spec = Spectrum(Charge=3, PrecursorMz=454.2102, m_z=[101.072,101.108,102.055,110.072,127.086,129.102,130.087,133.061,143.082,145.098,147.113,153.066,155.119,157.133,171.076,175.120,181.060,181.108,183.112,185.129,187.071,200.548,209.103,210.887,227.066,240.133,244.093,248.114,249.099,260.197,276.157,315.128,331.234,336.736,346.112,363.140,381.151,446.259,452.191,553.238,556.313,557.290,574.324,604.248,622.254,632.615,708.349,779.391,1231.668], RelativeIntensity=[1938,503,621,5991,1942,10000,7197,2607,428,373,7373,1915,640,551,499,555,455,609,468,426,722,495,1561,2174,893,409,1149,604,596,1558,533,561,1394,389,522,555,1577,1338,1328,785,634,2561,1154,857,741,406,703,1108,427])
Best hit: DQHATSM[Oxidation]QDALK
Est. probability: 99%
Mods: oxidation on M7
Elemental formula: C54H89N17O22S
Calculated monoisotopic mass: 1359.6089 Da
Precursor error: -0.1 ppm
Share of listed intensity explained: 73%
Bonds covered: 9 of 11
Residues the ladder does not order: D1-Q2, S6-M7
Assigned peaks:
ion	m/z
y1+	147.113
y2+	260.197
y3+	331.234
y4+	446.259
y5+	574.324
b2+	244.093
b3+	381.151
b4+	452.191
b5+	553.238
y1-H2O+	129.102
y1-NH3+	130.087
y5-H2O+	556.313
y5-NH3+	557.290
b2-NH3+	227.066
b3-H2O+	363.140
b6-H2O+	622.254
internal AL-CO	157.133
internal HA-CO	181.108
internal AL	185.129
internal DA	187.071
internal HA	209.103
internal QDA	315.128
imm(Q)	101.072
imm(K)	101.108
imm(H)	110.072

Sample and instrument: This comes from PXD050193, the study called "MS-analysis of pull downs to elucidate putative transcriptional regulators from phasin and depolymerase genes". The sample was obtained from Cupriavidus necator H16. Sample conditions: strain: Re2058/pCB113 (derived from H16); material: promoter pull-down eluate from crude protein extract; medium: mineral salts medium with canola oil and urea; treatment: promoter DNA pull-down. Proteins were subjected to digestion with trypsin. Spectra from Q Exactive HF. The software merged each recognised isotope cluster into one peak at charge 1.